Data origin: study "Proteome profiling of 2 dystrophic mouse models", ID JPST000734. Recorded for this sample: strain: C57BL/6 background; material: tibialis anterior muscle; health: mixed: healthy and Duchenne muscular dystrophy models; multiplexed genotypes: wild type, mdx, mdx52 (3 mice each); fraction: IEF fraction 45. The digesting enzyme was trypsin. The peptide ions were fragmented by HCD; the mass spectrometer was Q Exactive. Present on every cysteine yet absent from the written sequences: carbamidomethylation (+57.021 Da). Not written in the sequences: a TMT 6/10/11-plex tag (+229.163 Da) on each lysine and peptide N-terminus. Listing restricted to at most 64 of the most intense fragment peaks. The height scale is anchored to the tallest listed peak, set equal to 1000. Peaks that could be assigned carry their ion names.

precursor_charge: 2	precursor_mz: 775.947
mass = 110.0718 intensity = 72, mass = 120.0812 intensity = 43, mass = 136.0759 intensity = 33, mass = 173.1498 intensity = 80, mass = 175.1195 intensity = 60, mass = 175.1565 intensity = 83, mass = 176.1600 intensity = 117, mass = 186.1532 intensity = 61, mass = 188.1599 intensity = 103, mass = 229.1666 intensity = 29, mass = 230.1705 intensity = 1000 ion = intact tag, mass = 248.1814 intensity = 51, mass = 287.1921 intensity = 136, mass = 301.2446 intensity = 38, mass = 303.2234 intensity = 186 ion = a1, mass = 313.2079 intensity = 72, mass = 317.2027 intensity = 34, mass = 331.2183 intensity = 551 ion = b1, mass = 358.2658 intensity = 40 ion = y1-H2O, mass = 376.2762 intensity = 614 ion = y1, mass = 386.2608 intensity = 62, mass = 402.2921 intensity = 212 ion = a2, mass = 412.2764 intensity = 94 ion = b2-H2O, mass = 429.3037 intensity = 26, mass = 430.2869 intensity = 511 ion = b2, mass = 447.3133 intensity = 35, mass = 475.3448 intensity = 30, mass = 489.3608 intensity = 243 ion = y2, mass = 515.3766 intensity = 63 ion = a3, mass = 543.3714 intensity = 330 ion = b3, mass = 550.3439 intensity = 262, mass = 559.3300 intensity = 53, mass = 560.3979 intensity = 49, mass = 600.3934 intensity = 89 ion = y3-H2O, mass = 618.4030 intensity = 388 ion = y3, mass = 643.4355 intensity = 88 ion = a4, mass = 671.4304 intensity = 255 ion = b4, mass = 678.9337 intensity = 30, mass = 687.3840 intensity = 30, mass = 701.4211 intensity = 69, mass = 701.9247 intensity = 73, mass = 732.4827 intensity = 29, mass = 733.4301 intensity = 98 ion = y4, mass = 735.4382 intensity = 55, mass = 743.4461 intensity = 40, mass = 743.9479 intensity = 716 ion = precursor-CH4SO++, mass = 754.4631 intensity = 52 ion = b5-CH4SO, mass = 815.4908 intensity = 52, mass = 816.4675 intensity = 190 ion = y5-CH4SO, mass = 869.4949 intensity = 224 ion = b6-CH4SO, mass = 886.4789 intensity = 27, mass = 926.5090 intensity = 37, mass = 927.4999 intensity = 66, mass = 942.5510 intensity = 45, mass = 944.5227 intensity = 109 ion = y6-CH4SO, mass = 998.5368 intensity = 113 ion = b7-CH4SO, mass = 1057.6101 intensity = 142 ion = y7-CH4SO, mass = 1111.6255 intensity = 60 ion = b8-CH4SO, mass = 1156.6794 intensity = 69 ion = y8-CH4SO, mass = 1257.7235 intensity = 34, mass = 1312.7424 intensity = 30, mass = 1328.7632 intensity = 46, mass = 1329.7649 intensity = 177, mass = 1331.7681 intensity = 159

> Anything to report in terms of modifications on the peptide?
Yes, namely oxidation on M5.

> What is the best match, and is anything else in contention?
TVLQM[Oxidation]DELK 99%

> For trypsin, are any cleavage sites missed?
None were missed.

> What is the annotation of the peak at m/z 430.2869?
m/z 430.2869: b2, the first 2 residues (TV), charge 1+.

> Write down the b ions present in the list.
b1, b2, b3 and b4.